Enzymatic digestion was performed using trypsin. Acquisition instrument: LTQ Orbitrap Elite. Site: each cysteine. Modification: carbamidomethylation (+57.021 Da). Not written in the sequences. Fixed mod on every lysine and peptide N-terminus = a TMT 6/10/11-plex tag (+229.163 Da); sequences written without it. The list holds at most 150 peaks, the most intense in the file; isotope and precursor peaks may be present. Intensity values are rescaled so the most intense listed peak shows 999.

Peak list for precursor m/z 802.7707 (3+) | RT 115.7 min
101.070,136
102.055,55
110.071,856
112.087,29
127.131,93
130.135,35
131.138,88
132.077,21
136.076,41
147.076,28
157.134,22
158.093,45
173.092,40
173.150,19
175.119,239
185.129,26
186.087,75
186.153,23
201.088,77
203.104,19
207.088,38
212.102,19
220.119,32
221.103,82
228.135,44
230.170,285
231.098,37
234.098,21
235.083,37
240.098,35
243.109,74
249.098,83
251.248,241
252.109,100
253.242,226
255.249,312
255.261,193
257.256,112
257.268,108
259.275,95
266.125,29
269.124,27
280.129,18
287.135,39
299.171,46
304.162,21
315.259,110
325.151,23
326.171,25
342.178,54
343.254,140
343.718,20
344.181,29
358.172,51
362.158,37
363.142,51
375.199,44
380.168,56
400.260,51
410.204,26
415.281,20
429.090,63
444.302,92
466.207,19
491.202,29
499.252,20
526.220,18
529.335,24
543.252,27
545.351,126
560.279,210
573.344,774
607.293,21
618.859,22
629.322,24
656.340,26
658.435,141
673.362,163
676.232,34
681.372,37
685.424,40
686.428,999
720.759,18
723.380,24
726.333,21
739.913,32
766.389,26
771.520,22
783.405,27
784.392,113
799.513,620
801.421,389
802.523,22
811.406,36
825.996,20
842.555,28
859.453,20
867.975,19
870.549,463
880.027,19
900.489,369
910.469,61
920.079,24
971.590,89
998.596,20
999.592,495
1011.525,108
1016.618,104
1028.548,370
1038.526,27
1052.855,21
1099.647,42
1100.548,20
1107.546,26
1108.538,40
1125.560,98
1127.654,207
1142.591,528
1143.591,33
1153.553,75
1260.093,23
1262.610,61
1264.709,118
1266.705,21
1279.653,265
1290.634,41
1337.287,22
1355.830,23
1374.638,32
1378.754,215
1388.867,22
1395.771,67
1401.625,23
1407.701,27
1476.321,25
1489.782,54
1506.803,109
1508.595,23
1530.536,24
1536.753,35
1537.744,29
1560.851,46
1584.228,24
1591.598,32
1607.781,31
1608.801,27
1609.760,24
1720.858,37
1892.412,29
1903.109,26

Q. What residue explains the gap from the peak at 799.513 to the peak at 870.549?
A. Taking the difference yields 71.036, in agreement with alanine (A), residue mass 71.037.

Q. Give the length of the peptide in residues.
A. Residues: 19.

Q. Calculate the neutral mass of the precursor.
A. 2405.290 Da, i.e. (m/z − 1.00728) × 3.

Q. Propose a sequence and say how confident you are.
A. LTEILAEQHNQVQLGQAER
Chance of being right: 0.99

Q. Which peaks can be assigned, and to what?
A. 101.070 -> Q immonium, 102.055 -> E immonium, 110.071 -> H immonium, 112.087 -> R-NH3 immonium, 127.131 -> reporter, 130.135 -> reporter, 131.138 -> reporter, 157.134 -> internal LA-CO, 158.093 -> y(1)-NH3, 173.092 -> internal AE-CO, 175.119 -> y(1), 185.129 -> internal LA, 186.087 -> internal GQ, 201.088 -> internal AE, 203.104 -> internal TE-CO, 228.135 -> internal QV, 230.170 -> intact tag, 231.098 -> internal TE, 243.109 -> internal NQ, 252.109 -> internal HN, 266.125 -> internal QH, 287.135 -> y(2)-NH3, 299.171 -> internal QLG, 304.162 -> y(2), 315.259 -> a(1), 326.171 -> internal TEI-H2O, 342.178 -> internal NQV, 343.254 -> b(1), 344.181 -> internal TEI, 358.172 -> y(3)-NH3, 375.199 -> y(3), 380.168 -> internal QHN, 444.302 -> b(2), 466.207 -> internal AEQH, 543.252 -> y(5)-NH3, 545.351 -> a(3), 560.279 -> y(5), 573.344 -> b(3), 656.340 -> y(6)-NH3, 658.435 -> a(4), 673.362 -> y(6), 681.372 -> b(10)-NH3²⁺, 686.428 -> b(4), 771.520 -> a(5), 783.405 -> y(7)-H2O, 784.392 -> y(7)-NH3, 799.513 -> b(5), 842.555 -> a(6), 870.549 -> b(6), 900.489 -> y(8), 971.590 -> a(7), 999.592 -> b(7), 1011.525 -> y(9)-NH3, 1028.548 -> y(9), 1125.560 -> y(10)-NH3, 1127.654 -> b(8), 1142.591 -> y(10), 1143.591 -> y(10)+i, 1264.709 -> b(9), 1279.653 -> y(11), 1378.754 -> b(10), 1407.701 -> y(12), 1489.782 -> b(11)-NH3, 1506.803 -> b(11), 1536.753 -> y(13), 1537.744 -> y(13)+i, 1607.781 -> y(14), 1720.858 -> y(15)